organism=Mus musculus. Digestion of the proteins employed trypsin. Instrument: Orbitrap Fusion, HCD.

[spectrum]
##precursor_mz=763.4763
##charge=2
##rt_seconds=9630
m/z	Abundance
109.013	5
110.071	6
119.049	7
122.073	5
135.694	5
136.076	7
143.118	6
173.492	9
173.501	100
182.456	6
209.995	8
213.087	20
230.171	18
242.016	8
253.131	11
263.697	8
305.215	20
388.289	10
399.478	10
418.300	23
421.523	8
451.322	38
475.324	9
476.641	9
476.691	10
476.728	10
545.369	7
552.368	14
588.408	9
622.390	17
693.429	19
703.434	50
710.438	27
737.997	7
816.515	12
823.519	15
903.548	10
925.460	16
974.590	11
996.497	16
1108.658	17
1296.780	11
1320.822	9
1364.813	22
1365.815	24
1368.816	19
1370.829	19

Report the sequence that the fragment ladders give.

Precursor neutral mass is 1524.938 Da (m/z 763.4763, charge state 2+).

y-ion series, C-terminus onward, starting at 19.018 (water plus a proton):
y1 451.322: +432.304 = K(+304.21)
y2 552.368: +101.046 = T
y4 710.438: +158.070 = a mass that would fit A + S, or G + T
y5 823.519: +113.081 = L/I
y? 1108.658: +285.139 = a mass that would fit E + R, or V + W
Intact peptide (MH+) less the final y ion: 417.29 = L/I with the terminal +304.21

b ladder (N-terminus first), start = proton (1.007):
b1 418.300: +417.293 = L/I with the terminal +304.21
b2 475.324: +57.024 = G
b3 588.408: +113.084 = L/I
b4 703.434: +115.026 = D
b5 816.515: +113.081 = L/I
b6 903.548: +87.033 = S
b7 974.590: +71.042 = A
Difference between MH+ less water and the last b ion: 533.34 = a mass that would fit K(+304.21) + T

The spectrum is assigned to (+304.21)-LGLDISATK(+304.21), calculated mass 1524.937 Da. These steps cannot tell L from I.

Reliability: secure
Annotation: 451.322 is y1, 552.368 is y2, 710.438 is y4, 823.519 is y5, 1108.658 is y8, 418.300 is b1, 475.324 is b2, 588.408 is b3, 703.434 is b4, 816.515 is b5, 903.548 is b6, 974.590 is b7, 305.215 is tag ion